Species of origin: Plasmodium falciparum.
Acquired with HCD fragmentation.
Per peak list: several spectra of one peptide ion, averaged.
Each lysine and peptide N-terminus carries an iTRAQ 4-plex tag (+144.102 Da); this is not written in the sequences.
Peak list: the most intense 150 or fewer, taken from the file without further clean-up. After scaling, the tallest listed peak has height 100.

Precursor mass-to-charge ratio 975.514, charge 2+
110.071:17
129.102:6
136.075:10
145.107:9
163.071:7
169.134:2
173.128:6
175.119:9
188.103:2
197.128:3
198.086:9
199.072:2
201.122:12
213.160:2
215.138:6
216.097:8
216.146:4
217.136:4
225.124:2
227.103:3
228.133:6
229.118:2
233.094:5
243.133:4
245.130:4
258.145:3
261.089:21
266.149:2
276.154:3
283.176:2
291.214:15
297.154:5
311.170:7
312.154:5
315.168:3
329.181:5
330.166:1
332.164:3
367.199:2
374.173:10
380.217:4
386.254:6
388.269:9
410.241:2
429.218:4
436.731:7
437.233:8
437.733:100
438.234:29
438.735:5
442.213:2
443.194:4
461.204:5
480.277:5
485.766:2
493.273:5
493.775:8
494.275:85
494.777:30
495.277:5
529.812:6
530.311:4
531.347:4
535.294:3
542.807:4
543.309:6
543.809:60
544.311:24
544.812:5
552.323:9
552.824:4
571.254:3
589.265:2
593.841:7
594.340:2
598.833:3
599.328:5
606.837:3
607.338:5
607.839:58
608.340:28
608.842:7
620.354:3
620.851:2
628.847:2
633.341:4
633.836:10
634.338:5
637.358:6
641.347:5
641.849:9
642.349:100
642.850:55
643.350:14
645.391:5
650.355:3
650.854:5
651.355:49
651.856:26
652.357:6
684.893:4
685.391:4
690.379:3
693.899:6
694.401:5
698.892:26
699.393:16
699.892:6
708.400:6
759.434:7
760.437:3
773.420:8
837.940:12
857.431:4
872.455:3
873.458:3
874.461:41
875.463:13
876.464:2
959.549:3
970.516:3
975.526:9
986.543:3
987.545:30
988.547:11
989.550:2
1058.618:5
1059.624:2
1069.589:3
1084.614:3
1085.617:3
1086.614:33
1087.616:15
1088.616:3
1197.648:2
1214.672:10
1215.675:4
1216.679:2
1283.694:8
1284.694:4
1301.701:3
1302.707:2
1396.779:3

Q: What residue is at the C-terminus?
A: Residue: glycine (G).

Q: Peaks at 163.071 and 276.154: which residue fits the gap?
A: A gap of 113.083 fits leucine or isoleucine (L/I), residue mass 113.084.

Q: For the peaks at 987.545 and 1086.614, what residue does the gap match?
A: For a gap of 99.069, the match is valine (V), with residue mass 99.068.

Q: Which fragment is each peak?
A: 163.071: y2 +SG; 276.154: y3 +L; 531.347: b2 +KN; 645.391: b3 +N; 759.434: b4 +N; 874.461: b5 +D; 987.545: b6 +L; 1086.614: b7 +V; 543.809: b7(2+); 1214.672: b8 +Q; 607.839: b8(2+); 1301.701: b9 +S; 651.355: b9(2+); 773.420: b11(2+) +IM; 837.940: b12(2+) +E; 258.145: y3-H2O; 857.431: b5-NH3; 970.516: b6-NH3; 1069.589: b7-NH3; 535.294: b7-NH3(2+); 1197.648: b8-NH3; 598.833: b8-H2O(2+); 599.328: b8-NH3(2+); 1283.694: b9-H2O; 642.349: b9-H2O(2+); 1396.779: b10-H2O; 698.892: b10-H2O(2+); 959.549: a6; 1058.618: a7; 975.526: prec(2+); 173.128: int(SI-CO); 188.103: int(QS-CO); 198.086: int(QS-H2O); 201.122: int(SI); 213.160: int(LV); 215.138: int(EL-CO); 216.097: int(QS); 217.136: int(IM-CO); 225.124: int(EL-H2O); 228.133: int(VQ); 229.118: int(DL); 233.094: int(ME-CO); 243.133: int(EL); 245.130: int(IM); 261.089: int(ME); 297.154: int(VQS-H2O); 311.170: int(QSI-H2O); 312.154: int(ELS-H2O); 315.168: int(VQS); 329.181: int(QSI); 330.166: int(ELS); 332.164: int(SIM); 374.173: int(IME); 461.204: int(SIME); 145.107: whole tag; 544.311: b7(2+)+i; 544.812: b7(2+)+2i; 608.340: b8(2+)+i; 608.842: b8(2+)+2i; 642.850: b9-H2O(2+)+i; 643.350: b9-H2O(2+)+2i; 651.856: b9(2+)+i; 652.357: b9(2+)+2i; 699.393: b10-H2O(2+)+i; 699.892: b10-H2O(2+)+2i; 760.437: b4+i; 875.463: b5+i; 876.464: b5+2i; 988.547: b6+i; 989.550: b6+2i; 1059.624: a7+i; 1087.616: b7+i; 1088.616: b7+2i; 1215.675: b8+i; 1216.679: b8+2i; 1284.694: b9-H2O+i; 1302.707: b9+i

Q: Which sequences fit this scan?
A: KNNNDLVQSIMELSG (confident, 99%)

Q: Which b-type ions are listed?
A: b2, b3, b4, b5, b6, b7, b8, b9, b11 and b12.

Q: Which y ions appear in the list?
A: y2 and y3.